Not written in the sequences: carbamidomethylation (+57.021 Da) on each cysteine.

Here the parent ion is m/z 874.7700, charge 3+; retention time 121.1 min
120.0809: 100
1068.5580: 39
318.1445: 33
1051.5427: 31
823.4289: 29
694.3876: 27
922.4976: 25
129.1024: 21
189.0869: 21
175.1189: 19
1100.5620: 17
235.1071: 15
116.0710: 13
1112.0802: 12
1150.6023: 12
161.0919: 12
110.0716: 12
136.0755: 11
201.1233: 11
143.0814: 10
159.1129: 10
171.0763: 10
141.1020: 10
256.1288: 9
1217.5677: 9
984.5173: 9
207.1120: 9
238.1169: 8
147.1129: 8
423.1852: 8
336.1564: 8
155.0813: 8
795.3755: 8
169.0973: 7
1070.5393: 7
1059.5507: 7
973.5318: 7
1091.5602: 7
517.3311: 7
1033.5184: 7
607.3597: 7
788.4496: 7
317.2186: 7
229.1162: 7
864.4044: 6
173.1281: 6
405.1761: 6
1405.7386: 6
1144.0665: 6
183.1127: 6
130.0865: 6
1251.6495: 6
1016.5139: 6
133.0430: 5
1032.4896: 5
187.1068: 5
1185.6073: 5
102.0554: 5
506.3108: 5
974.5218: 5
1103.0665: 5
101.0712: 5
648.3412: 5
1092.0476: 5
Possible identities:
#1 STFSPAPRPEM[Oxidation]PGTVEVESTFLAR (99%)
PTMs: oxidation on M11; Theoretical neutral mass: 2621.2796 Da; Mass error: +3.3 ppm; Matched intensity: 76%; Cleavages seen: 15 of 23; From protein: PHD finger protein 3 (PHF3, Q92576); Protein positions: 1181-1204; Measured neutral mass: 2621.288 Da; Residues whose order the peaks leave open: S1-T2, P5-A6, P7-E10, P12-G13, F21-A23
Explained peaks:
* 102.0554 = imm E
* 120.0809 = imm F
* 141.1020 = int(PA-CO)
* 155.0813 = int(PG)
* 161.0919 = a2
* 169.0973 = int(PA)
* 171.0763 = b2-H2O
* 173.1281 = int(TV-CO)
* 175.1189 = y1
* 183.1127 = int(TV-H2O)
* 189.0869 = b2
* 201.1233 = int(TV)
* 207.1120 = int(FS-CO)
* 229.1162 = int(VE)
* 235.1071 = int(FS)
* 238.1169 = int(SPA-H2O)
* 256.1288 = int(SPA)
* 318.1445 = b3-H2O
* 336.1564 = b3
* 405.1761 = b4-H2O
* 423.1852 = b4
* 506.3108 = y4
* 607.3597 = y5
* 694.3876 = y6
* 823.4289 = y7
* 922.4976 = y8
* 984.5173 = y18-CH4SO++
* 1016.5139 = y18++
* 1033.5184 = y9-H2O
* 1051.5427 = y9
* 1068.5580 = y20-CH4SO++
* 1070.5393 = b10
* 1091.5602 = y20-H2O++
* 1092.0476 = y20-NH3++
* 1100.5620 = y20++
* 1112.0802 = y21-CH4SO++
* 1144.0665 = y21++
* 1150.6023 = y10
* 1217.5677 = b11
* 1251.6495 = y11
* 1405.7386 = y13

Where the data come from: Species sampled: Homo sapiens. Nuclear protein extracts of untreated PBMCs, split into four fractions, digested and analysed by LC-MS/MS on a Q Exactive high-resolution mass spectrometer. Sample conditions: material: peripheral blood mononuclear cells; treatment: untreated control; extract: nuclear proteins; method: Q Exactive LC-MS/MS. Proteins were cut into peptides with trypsin. Fragmentation | HCD.